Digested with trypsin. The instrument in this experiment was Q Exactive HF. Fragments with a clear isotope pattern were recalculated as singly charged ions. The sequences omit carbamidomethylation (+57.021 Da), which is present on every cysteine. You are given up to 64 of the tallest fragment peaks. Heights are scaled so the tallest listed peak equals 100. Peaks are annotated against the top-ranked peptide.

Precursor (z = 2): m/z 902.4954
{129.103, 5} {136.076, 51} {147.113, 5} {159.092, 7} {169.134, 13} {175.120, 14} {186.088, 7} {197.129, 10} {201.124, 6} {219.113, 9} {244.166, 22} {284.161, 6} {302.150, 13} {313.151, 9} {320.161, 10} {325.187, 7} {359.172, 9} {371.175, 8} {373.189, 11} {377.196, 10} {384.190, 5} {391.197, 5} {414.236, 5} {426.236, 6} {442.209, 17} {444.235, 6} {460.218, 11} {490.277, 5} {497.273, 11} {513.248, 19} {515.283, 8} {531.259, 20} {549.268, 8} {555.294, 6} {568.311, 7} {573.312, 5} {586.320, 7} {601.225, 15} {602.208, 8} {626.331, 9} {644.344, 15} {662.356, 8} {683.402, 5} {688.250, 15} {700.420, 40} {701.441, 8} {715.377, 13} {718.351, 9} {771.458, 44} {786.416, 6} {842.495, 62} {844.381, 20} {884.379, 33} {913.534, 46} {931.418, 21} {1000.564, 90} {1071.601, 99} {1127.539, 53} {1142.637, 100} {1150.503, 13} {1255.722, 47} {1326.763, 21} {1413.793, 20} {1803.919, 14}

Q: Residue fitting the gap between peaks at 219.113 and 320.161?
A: The peaks are 101.048 apart, matching threonine (T) with residue mass 101.048.

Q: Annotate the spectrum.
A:
175.120 → y(1)
219.113 → b(2)
302.150 → b(3)-H2O
320.161 → b(3)
373.189 → b(4)-H2O
377.196 → y(3)
391.197 → b(4)
460.218 → b(5)-H2O
490.277 → y(4)
531.259 → b(6)-H2O
549.268 → b(6)
644.344 → b(7)-H2O
662.356 → b(7)
700.420 → y(6)
715.377 → b(8)-H2O
771.458 → y(7)
786.416 → b(9)-H2O
842.495 → y(8)
913.534 → y(9)
1000.564 → y(10)
1071.601 → y(11)
1142.637 → y(12)
1255.722 → y(13)
1326.763 → y(14)
1413.793 → y(15)

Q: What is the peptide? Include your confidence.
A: FATASALAASAAAPLLMAR
Conf.: 99%
Alternative assignments: none close

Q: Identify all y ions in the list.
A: y1, y3, y4, y6, y7, y8, y9, y10, y11, y12, y13, y14 and y15.

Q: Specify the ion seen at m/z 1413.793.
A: At m/z 1413.793 the ion is y(15), which denotes the last 15 residues (SALAASAAAPLLMAR), charge 1+.

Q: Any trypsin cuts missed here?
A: No missed sites.